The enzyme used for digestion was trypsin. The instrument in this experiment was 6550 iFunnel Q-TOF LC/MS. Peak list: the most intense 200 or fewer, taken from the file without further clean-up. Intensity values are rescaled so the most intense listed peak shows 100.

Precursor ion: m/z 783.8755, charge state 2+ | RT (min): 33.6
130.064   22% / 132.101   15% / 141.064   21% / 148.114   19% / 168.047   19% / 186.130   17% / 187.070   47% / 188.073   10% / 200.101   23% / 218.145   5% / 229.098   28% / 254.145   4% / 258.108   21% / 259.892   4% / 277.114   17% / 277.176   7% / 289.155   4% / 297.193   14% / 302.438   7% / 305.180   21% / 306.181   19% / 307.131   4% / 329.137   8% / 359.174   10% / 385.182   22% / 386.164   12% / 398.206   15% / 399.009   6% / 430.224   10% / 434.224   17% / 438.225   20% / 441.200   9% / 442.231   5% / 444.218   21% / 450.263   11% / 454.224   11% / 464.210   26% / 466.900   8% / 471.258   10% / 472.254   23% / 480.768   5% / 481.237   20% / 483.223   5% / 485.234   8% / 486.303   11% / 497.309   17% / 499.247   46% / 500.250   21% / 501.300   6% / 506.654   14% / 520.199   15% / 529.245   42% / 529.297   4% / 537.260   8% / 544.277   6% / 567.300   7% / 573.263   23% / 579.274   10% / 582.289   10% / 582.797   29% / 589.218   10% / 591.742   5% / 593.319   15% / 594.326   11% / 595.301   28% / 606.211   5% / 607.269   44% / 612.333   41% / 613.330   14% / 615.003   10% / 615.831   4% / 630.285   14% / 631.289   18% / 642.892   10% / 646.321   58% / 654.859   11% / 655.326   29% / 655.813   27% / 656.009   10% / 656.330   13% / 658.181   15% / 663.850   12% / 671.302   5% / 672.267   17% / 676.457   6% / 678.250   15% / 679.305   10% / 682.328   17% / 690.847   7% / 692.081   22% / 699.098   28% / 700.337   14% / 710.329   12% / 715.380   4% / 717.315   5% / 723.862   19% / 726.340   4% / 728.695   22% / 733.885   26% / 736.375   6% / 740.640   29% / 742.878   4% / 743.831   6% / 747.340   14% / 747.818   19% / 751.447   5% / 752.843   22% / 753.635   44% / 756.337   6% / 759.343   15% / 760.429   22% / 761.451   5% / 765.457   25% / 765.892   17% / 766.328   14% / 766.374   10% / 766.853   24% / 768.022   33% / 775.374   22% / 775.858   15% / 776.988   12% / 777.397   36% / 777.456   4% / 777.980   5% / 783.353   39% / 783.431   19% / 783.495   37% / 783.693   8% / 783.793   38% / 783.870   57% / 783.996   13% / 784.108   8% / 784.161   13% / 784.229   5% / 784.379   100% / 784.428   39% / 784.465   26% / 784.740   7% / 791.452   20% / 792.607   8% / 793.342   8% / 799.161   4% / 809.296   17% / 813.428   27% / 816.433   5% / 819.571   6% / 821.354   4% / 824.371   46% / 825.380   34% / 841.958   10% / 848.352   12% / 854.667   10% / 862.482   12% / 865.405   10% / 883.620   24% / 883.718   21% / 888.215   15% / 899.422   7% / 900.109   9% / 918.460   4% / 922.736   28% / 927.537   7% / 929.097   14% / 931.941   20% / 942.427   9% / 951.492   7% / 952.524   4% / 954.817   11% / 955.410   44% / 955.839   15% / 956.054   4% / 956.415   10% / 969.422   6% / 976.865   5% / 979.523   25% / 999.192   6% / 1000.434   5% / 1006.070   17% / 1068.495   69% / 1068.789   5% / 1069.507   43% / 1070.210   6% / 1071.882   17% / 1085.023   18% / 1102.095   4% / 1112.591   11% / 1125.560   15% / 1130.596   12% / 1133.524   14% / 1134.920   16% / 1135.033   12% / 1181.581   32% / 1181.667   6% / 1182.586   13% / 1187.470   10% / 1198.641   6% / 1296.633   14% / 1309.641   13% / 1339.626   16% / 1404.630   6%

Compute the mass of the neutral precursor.
Take the m/z, subtract 1.00728, multiply what remains by 2, and you get 1565.736 Da.

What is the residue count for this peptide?
It has 14 residues.

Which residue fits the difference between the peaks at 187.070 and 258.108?
The difference is 71.038, which corresponds to alanine (A), residue mass 71.037.

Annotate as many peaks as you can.
b2 = 187.070, b2 isotope = 188.073, y2 = 218.145, b3 = 258.108, y3 = 305.180, internal LMN = 359.174, b4 = 386.164, y4 = 434.224, internal LLMN = 472.254, b5-H2O = 481.237, b5 = 499.247, b5 isotope = 500.250, internal NEFE = 520.199, y10-H2O(2+) = 582.289, b6-NH3 = 595.301, b6 = 612.333, y11-H2O(2+) = 646.321, y11(2+) = 655.326, y12-NH3(2+) = 682.328, y12(2+) = 690.847, y6 = 710.329, b7-NH3 = 726.340, precursor(2+) = 783.870, y7 = 824.371, y7 isotope = 825.380, y8 = 955.410, y8 isotope = 956.415, b9-NH3 = 969.422, y9 = 1068.495, y9 isotope = 1069.507, b10 = 1133.524, y10 = 1181.581, y10 isotope = 1182.586, y11 = 1309.641

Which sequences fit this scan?
GEAQLLMNEFESAK 99%

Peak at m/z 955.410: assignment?
Ion: y8. m/z: 955.410. Corresponds to the last 8 residues (MNEFESAK), charge 1+.

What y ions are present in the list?
y2, y3, y4, y6, y7, y8, y9, y10, y11 and y12.